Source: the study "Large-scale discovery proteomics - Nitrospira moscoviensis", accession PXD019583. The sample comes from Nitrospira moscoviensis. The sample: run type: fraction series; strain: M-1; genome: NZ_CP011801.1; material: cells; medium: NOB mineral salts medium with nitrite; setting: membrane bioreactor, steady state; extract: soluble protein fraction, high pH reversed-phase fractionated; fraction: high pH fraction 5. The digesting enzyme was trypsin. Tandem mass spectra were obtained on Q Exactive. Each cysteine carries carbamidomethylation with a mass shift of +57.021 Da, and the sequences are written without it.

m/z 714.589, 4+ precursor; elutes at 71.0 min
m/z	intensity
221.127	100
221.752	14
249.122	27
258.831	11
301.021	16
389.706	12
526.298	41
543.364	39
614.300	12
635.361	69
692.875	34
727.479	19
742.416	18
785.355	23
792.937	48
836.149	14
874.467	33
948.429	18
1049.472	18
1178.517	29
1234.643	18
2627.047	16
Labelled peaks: 543.364 is y5+, 635.361 is y12++, 692.875 is y13++, 727.479 is y7+, 742.416 is y14++, 792.937 is y15++, 874.467 is y16++
Potential peptides:
1. VHM(ox)TYEDSEYTVDSRPSDAIALALR [90%]
Modified residues: oxidation on M3
Theoretical neutral mass: 2854.3443 Da
Bonds covered: 7 of 24
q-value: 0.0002
Source protein: BFN domain-containing protein (NITMOv2_1764, A0A0K2GBD7)
Taxon: Nitrospira moscoviensis
Residues whose order the peaks leave open: V1-E9, S14-D18, A19-I20, A21-R25